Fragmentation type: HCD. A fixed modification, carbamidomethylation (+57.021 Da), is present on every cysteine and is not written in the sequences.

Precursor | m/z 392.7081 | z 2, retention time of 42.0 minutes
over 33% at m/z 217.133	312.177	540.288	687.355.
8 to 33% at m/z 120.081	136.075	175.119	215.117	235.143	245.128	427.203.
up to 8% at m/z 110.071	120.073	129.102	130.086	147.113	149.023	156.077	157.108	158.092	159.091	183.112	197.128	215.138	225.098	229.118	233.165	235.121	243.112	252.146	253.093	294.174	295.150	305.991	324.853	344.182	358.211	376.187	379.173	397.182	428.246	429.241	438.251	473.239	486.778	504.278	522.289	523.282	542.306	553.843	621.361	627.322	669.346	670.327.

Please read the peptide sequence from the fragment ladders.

The precursor, m/z 392.7081 with charge state 2+, has neutral mass 783.402 Da.

y-ion ladder, read starting at the C-terminus, from H2O plus a proton (19.018):
y1 175.119: +156.101 = R
y2 312.177: +137.058 = H
y3 427.203: +115.026 = D
y4 540.288: +113.085 = L/I
y5 687.355: +147.067 = F
Gap between the last y ion and the whole peptide (MH+): 97.05 = P

b ladder as read from the N-terminus, with a proton (1.007) as the base:
b2 245.128: +244.121 = maybe F + P, or L/I + M; order not shown
b3 358.211: +113.083 = L/I
b4 473.239: +115.028 = D
Remaining mass between the last b ion and MH+ - H2O: 293.16 = maybe H + R; order not shown

Peptide: PFLDHR | calculated mass: 783.403 Da. The ladders do not distinguish L from I.

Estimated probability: 0.98
Peak labels: y1 at 175.12; y2 at 312.18; y3 at 427.20; y4 at 540.29; y5 at 687.36; y5 2+ at 344.18; b2 at 245.13; b3 at 358.21; b4 at 473.24; y1-H2O at 157.11; y1-NH3 at 158.09; y2-NH3 at 295.15; y5-H2O at 669.35; y5-NH3 at 670.33; a2 at 217.13; DH-CO internal at 225.10; LD internal at 229.12; DH internal at 253.09; FLD internal at 376.19; H immonium at 110.07; F immonium at 120.08